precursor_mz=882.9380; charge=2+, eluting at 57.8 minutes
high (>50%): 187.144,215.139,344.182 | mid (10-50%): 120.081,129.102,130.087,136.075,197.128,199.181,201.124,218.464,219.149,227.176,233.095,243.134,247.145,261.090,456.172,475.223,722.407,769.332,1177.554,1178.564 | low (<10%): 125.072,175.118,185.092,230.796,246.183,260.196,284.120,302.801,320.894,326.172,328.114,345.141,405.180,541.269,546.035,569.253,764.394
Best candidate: TIEMLPDDQIEAYVK (90%)
Chemical formula: C78H125N17O27S; Error: -2.1 ppm; Cleavages seen: 5 of 14; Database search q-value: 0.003; Neutral mass: 1763.861 Da
Peak annotations: 187.144 -> a2, 344.182 -> b3, 215.139 -> b2, 129.102 -> y1-18, 456.172 -> internal PDDQ, 136.075 -> Y immonium, 130.087 -> y1-17, 475.223 -> b4, 243.134 -> internal IE, 261.090 -> internal EM, 197.128 -> b2-18, 722.407 -> y6, 233.095 -> internal EM-28, 328.114 -> internal PDD, 569.253 -> internal PDDQI, 246.183 -> y2, 326.172 -> b3-18

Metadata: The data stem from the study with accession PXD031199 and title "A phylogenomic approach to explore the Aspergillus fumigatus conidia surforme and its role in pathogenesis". The sample: material: conidial surface peptides (trypsin shaving); medium: potato dextrose agar. Digested with trypsin. Data acquired on Q Exactive HF.